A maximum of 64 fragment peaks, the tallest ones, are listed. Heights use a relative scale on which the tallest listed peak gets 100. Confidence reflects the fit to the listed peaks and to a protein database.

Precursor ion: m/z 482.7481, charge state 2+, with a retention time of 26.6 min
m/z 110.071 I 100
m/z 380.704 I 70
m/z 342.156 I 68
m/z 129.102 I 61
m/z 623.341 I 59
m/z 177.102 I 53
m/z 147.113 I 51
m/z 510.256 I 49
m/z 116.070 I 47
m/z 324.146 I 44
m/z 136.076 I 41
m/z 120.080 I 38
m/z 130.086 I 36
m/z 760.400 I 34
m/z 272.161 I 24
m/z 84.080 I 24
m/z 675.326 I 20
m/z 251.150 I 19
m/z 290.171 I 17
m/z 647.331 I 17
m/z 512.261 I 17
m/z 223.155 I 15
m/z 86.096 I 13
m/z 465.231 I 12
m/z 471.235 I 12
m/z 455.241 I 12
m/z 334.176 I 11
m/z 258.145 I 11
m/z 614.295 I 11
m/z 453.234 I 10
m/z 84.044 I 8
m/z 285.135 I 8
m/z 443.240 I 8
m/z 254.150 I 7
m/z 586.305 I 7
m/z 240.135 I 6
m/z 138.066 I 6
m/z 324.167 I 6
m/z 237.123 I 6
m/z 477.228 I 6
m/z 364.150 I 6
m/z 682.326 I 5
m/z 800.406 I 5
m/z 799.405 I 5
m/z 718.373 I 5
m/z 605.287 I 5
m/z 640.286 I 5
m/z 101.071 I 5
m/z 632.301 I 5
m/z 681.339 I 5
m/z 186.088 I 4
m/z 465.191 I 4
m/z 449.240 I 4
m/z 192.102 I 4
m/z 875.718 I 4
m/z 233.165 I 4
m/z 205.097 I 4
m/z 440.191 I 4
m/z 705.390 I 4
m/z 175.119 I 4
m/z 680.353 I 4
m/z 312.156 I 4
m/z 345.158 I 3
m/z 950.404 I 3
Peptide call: GFHLGYE[Methyl]K
P(correct): 90%
Chemical formula: C46H65N11O12
Precursor error: +0.2 ppm
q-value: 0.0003
Precursor neutral mass: 963.482 Da
Residues the ladder does not order: G1-F2
Explained peaks: 84.080 Imm-K-17; 86.096 Imm-L/I; 110.071 Imm-H; 120.080 Imm-F; 129.102 y1-18; 130.086 y1-17; 136.076 Imm-Y; 147.113 y1; 177.102 a2; 205.097 b2; 223.155 int. HL-28; 251.150 int. HL; 272.161 y2-18; 285.135 int. FH; 290.171 y2; 324.146 b3-18; 334.176 int. LGY; 342.156 b3; 364.150 int. GYE[Methyl]; 380.704 y6^2+; 453.234 y3; 455.241 b4; 471.235 int. HLGY; 510.256 y4; 512.261 b5; 623.341 y5; 647.331 a6; 675.326 b6; 760.400 y6

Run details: Derived from Prevotella intermedia ATCC 25611 = DSM 20706. Experimental condition: strain: ATCC 25611. The peptides come from proteins digested with trypsin. Run on Orbitrap Fusion Lumos.